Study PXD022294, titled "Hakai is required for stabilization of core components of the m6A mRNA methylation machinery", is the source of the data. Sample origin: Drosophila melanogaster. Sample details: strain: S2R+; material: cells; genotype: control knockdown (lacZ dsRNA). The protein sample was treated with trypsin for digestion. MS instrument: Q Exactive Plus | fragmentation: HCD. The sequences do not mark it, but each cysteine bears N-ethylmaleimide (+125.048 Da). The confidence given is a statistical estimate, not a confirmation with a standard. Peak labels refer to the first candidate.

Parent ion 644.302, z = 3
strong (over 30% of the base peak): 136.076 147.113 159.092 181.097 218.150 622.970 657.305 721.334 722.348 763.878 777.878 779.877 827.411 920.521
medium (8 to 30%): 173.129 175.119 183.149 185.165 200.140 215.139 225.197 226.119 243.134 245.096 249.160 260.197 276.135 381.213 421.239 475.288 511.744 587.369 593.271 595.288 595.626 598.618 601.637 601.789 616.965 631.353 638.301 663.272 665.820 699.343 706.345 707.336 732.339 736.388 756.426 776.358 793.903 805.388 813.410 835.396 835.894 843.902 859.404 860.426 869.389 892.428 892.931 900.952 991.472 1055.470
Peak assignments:
y1 +K: 147.113
y2 +A: 218.150
y3 +Y: 381.213
y5 +CL: 722.348
y6 +M(+15.99): 869.389
y7 +W: 1055.470
y10^2 +DKL: 706.345
y11^2 +F: 779.877
y12^2 +Q: 843.902
y13^2 +P: 892.428
y13^3: 595.288
b2 +M(+15.99)P: 245.096
y2-H2O: 200.140
y6-CH4SO: 805.388
y7-CH4SO: 991.472
y12-NH3^2: 835.396
y13-CH4SO^2: 860.426
b2-CH4SO: 181.097
b6-CH4SO: 699.343
b7-NH3: 859.404
prec-CH4SO^3: 622.970
prec-H2O^3: 638.301
imm Y: 136.076
imm W: 159.092
y13^3 M+1: 595.626
y12-NH3^2 M+1: 835.894
y13^2 M+1: 892.931
Best match: M(+15.99)PQFDKLWM(+15.99)CLYAK - confident
Modifications: oxidation on M1 and oxidation on M9
Share of listed intensity explained: 44%
Cleavages seen: 10 of 13
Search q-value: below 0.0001
Source protein: Protein MON2 homolog (mon2, Q9VLT1)
Protein's organism: Drosophila melanogaster
Precursor neutral mass: 1929.884 Da
Residues the ladder does not order: D5-L7, C10-L11